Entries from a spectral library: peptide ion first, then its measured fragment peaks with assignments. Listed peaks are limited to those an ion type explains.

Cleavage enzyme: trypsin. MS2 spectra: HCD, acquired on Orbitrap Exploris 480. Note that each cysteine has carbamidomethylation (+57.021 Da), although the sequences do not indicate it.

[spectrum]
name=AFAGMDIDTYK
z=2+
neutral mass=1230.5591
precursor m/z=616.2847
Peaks
104.053 / 11 [immonium M]
120.081 / 57 [immonium F]
129.102 / 32 [y1-H2O]
130.086 / 14 [y1-NH3]
136.076 / 100 [immonium Y]
147.113 / 31 [y1]
191.118 / 64 [a2]
219.113 / 37 [b2]
411.224 / 7 [y3]
526.247 / 7 [y4]
639.338 / 7 [y5]
885.401 / 7 [y7]
942.425 / 26 [y8]
1013.461 / 37 [y9]
Probability: 99%

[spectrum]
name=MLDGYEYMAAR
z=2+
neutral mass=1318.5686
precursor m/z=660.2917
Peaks
102.055 / 4 [immonium E]
104.053 / 15 [immonium M]
136.076 / 100 [immonium Y]
175.119 / 10 [y1]
217.137 / 37 [a2]
245.132 / 6 [b2]
611.296 / 8 [y5]
740.338 / 14 [y6]
903.402 / 5 [y7]
960.424 / 18 [y8]
1075.453 / 41 [y9]
1188.546 / 6 [y10]
Probability: 99%

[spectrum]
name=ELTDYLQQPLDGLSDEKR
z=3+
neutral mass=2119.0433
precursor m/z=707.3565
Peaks
101.071 / 17 [immonium Q]
136.076 / 30 [immonium Y]
175.119 / 11 [y1]
215.139 / 75 [a2]
217.082 / 12 [int TD]
225.123 / 15 [b2-H2O]
242.150 / 15 [int LQ]
243.133 / 20 [b2]
257.125 / 16 [int QQ]
303.215 / 10 [y2]
326.171 / 20 [b3-H2O]
380.146 / 16 [int TDY]
565.296 / 53 [y10 2+]
604.261 / 13 [b5-H2O]
620.320 / 23 [y11-H2O 2+]
620.815 / 36 [y11-NH3 2+]
629.325 / 11 [y11 2+]
634.318 / 14 [y5]
684.345 / 17 [y12-H2O 2+]
684.844 / 34 [y12-NH3 2+]
693.354 / 12 [y12 2+]
749.896 / 26 [y13 2+]
804.420 / 33 [y7]
831.427 / 19 [y14 2+]
888.946 / 16 [y15 2+]
919.451 / 47 [y8]
939.465 / 28 [y16 2+]
1032.530 / 12 [y9]
1129.585 / 100 [y10]
1257.641 / 14 [y11]
Probability: 99%